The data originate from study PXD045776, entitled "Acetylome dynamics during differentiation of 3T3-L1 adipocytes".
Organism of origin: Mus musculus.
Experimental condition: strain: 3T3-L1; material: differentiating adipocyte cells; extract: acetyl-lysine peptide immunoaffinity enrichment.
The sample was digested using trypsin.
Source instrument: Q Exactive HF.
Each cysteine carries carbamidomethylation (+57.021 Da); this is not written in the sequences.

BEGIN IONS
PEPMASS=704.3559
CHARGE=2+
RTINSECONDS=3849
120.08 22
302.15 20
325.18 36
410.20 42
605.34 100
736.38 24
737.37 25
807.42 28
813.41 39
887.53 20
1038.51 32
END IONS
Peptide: QQIGSSAMPYK(ac)R 90%
Calculated mass: 1406.6976 Da
Mass error: -0.3 ppm
Intensity explained: 58%
Backbone bonds with an ion: 4 of 11
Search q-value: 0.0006
Neutral mass: 1406.697 Da
Order taken from the database: Q1-I3, G4-S6, P9-R12
Marked peaks: [(605.34, "y4"), (410.20, "b4-NH3"), (1038.51, "y9"), (807.42, "y6"), (736.38, "y5")]